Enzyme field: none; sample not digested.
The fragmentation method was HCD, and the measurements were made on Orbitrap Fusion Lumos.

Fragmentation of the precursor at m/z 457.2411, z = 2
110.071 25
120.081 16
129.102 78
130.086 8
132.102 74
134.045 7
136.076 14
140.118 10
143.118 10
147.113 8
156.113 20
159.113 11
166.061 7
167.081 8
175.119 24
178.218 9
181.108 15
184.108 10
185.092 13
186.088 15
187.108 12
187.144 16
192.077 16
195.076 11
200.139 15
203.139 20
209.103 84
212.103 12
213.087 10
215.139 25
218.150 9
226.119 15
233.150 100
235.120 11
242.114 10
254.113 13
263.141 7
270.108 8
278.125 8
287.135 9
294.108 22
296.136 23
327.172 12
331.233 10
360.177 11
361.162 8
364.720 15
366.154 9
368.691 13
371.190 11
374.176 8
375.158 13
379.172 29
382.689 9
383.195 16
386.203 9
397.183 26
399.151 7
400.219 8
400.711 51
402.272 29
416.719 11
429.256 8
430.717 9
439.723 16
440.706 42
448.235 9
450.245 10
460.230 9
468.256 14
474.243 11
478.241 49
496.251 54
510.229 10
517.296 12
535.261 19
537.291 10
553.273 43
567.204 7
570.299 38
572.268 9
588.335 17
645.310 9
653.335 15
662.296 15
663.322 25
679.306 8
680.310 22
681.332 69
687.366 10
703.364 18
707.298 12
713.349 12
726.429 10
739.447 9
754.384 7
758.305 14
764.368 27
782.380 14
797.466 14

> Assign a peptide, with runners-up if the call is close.
1) AHSTVGQTL	almost certain

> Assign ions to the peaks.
{"233.150": "y2", "209.103": "b2", "132.102": "y1", "681.332": "b7", "496.251": "b5", "478.241": "b5-H2O", "553.273": "b6", "379.172": "b4-H2O", "764.368": "b8-H2O", "397.183": "b4", "663.322": "b7-H2O", "110.071": "imm(H)", "215.139": "y2-H2O", "296.136": "b3", "535.261": "b6-H2O", "181.108": "a2", "186.088": "internal GQ", "653.335": "a7", "782.380": "b8", "468.256": "a5", "517.296": "y5", "687.366": "y7-H2O", "386.203": "internal TVGQ", "448.235": "precursor-H2O++", "287.135": "internal GQT", "382.689": "b8-H2O++", "400.219": "y4-H2O", "278.125": "b3-H2O", "754.384": "a8"}
Likely co-fragmented peptide: NPDADAKAL (2+), giving y2 203.139, b2 212.103, y3 331.233, y4 402.272, y6 588.335, y7 703.364